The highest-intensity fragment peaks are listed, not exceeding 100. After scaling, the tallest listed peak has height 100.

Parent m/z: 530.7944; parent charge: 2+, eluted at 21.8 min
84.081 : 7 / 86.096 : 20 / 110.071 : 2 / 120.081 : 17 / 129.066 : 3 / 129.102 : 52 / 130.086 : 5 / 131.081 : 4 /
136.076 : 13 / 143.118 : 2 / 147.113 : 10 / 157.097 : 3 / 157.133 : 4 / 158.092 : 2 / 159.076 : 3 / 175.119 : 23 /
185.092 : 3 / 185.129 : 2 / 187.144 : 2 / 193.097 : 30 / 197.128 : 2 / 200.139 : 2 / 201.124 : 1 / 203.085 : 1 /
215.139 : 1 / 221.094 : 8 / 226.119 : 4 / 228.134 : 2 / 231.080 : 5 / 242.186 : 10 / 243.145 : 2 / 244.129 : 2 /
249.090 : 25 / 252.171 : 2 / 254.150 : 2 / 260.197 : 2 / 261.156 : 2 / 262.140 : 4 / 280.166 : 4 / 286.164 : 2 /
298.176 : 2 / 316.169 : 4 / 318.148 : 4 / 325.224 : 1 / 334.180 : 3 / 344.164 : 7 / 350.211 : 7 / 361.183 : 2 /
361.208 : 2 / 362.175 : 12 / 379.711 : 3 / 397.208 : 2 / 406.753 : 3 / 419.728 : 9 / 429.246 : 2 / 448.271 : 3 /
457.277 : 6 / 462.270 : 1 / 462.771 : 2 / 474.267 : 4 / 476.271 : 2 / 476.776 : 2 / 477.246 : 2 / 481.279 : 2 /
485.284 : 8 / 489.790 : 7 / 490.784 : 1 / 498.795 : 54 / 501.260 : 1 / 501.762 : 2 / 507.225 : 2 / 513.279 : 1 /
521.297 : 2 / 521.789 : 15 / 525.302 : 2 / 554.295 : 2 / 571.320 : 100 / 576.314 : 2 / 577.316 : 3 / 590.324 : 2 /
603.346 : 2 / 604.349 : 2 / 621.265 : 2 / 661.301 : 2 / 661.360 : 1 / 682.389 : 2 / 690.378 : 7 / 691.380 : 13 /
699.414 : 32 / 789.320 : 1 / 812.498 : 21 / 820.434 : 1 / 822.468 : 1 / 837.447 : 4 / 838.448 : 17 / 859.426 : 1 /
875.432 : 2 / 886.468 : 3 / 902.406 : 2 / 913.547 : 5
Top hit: M(+15.99)TIKPLADR 99%
Modified residues: oxidation on M1 | Elemental formula: C45H81N13O14S | Precursor mass error: -0.4 ppm | Matched intensity: 57% | Backbone bonds with an ion: 7 of 8 | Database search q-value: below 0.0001 | Source protein: Co-chaperonin GroES (groES, A0A2D3NAH1)
Interpreted peaks: 84.081 is immonium K-NH3, 86.096 is immonium L/I, 157.133 is internal LA-CO, 158.092 is y1-NH3, 175.119 is y1, 185.092 is b2-CH4SO, 185.129 is internal LA, 187.144 is internal TI-CO, 197.128 is internal TI-H2O, 215.139 is internal TI, 221.094 is a2, 231.080 is b2-H2O, 242.186 is internal IK, 249.090 is b2, 286.164 is y5²⁺, 298.176 is b3-CH4SO, 334.180 is a3, 344.164 is b3-H2O, 350.211 is y6²⁺, 361.183 is y3, 362.175 is b3, 397.208 is internal PLAD, 406.753 is y7²⁺, 448.271 is y8-H2O²⁺, 457.277 is y8²⁺, 474.267 is y4, 498.795 is p-CH4SO²⁺, 521.789 is p-H2O²⁺, 554.295 is y5-NH3, 571.320 is y5, 682.389 is b6-H2O, 699.414 is y6, 812.498 is y7, 822.468 is b8-CH4SO, 886.468 is b8, 913.547 is y8

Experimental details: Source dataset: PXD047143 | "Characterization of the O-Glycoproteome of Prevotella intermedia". This one is from Prevotella intermedia ATCC 25611 = DSM 20706. Recorded for this sample: strain: ATCC 25611. Peptides were generated by digestion with trypsin. Mass spectrometer: Orbitrap Fusion Lumos.